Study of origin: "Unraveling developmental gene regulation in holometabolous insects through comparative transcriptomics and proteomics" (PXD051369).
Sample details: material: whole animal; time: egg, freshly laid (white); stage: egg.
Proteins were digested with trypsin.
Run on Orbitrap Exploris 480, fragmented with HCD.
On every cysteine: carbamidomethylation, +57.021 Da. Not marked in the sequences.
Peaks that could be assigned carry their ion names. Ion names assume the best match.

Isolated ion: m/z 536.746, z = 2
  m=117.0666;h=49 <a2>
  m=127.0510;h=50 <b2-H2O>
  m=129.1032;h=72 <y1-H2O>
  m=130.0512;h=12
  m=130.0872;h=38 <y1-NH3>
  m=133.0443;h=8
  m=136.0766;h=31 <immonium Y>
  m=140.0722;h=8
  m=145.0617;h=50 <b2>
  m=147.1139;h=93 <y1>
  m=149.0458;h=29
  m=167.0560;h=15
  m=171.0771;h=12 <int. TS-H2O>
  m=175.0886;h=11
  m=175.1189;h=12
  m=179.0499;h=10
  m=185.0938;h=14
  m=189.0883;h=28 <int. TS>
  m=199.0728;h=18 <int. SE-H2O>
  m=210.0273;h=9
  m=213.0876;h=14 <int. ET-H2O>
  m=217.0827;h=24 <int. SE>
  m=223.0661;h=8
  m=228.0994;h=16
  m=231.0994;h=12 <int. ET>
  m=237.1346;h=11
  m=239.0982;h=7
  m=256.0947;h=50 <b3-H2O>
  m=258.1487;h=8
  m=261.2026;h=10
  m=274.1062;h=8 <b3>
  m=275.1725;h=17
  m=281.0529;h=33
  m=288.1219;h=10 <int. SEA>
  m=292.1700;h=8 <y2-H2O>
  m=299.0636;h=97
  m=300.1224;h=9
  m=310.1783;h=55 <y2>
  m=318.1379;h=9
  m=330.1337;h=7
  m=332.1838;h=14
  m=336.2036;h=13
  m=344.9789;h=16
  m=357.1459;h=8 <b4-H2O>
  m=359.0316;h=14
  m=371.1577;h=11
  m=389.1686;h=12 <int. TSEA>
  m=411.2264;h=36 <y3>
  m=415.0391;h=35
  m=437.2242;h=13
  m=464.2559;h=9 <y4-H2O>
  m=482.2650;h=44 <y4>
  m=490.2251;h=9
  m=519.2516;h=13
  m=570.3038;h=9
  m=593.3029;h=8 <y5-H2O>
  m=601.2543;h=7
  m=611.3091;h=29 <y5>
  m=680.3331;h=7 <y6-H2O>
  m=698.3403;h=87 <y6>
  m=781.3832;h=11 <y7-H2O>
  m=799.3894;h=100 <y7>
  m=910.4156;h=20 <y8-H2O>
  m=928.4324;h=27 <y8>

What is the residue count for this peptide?
A total of 10 residues.

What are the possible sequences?
GSETSEATYK
Estimated probability: 99%